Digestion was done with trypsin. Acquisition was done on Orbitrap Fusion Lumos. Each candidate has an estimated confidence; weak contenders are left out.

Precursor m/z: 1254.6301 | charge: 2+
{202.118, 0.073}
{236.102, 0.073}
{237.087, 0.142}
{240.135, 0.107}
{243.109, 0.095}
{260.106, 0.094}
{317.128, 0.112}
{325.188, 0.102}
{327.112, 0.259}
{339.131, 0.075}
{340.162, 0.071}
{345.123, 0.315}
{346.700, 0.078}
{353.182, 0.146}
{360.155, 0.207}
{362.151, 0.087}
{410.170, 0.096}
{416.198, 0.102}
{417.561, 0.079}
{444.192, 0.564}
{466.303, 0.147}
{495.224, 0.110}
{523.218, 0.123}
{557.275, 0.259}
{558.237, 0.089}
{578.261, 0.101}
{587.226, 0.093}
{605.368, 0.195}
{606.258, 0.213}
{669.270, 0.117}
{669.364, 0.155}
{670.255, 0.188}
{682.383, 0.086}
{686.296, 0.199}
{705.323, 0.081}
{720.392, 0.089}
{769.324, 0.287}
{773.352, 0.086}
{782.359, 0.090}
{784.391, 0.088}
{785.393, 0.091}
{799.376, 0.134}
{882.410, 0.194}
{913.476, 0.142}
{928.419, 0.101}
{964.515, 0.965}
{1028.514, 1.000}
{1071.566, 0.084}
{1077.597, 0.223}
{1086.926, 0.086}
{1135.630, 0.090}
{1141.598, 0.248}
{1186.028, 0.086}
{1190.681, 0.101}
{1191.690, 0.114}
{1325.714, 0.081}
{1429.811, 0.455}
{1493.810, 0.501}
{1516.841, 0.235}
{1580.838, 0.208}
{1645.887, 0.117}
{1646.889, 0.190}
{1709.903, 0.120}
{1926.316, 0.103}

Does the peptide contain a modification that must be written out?
Yes, it carries carbamidomethylation on C6 and oxidation on M20.

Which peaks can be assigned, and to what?
int. PAA (240.14); b3 (243.11); int. PSC[+57.0215]-H2O (327.11); b4 (340.16); int. PSC[+57.0215] (345.12); int. PFD (360.16); b5-NH3 (410.17); int. PSC[+57.0215]V (444.19); int. PAALL (466.30); int. PFDY (523.22); int. PSC[+57.0215]VI (557.28); b6 (587.23); y5-CH4SO (605.37); b7-NH3 (669.27); y5 (669.36); int. PFDYM[+15.9949] (670.26); b7 (686.30); y6-CH4SO (720.39); int. PFDYM[+15.9949]V (769.32); b8-NH3 (782.36); y6 (784.39); b8 (799.38); b9 (928.42); y8-CH4SO (964.52); y8 (1028.51); y9-CH4SO (1077.60); y9 (1141.60); y10-CH4SO (1190.68); y10-CH4SO M+1 (1191.69); y11 (1325.71); y13-CH4SO (1429.81); y13 (1493.81); y14-CH4SO (1516.84); y14 (1580.84); y15-CH4SO (1645.89); y15-CH4SO M+1 (1646.89)

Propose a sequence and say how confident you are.
GANPSC[+57.0215]VIESPAALLPFDYM[+15.9949]VIK
ID confidence: 99%

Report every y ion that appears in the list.
y5, y6, y8, y9, y11, y13 and y14.

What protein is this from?
DUF5977 domain-containing protein (Fjoh_2055, A5FI79), residues 97 to 119.